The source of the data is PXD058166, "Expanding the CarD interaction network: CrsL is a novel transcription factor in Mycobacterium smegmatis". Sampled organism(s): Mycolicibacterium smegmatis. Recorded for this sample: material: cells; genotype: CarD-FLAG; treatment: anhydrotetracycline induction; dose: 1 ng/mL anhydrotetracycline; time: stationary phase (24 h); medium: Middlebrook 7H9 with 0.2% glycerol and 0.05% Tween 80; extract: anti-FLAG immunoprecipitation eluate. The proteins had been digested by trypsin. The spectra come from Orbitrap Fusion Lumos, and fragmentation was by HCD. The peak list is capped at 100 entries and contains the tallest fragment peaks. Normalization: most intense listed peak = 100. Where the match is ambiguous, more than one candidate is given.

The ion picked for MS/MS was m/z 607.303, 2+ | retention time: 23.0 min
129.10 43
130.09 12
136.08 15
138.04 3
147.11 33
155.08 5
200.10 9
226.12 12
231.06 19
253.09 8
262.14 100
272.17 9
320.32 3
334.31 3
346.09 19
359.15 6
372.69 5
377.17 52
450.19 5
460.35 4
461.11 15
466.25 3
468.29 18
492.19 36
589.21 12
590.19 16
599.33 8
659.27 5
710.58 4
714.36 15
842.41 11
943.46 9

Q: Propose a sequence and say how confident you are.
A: AGAATQDMPVPR
Estimated confidence: 99%

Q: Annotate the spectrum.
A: b3 (200.10), y2 (272.17), y4 (468.29), y5 (599.33), y6 (714.36), y7 (842.41), y8 (943.46)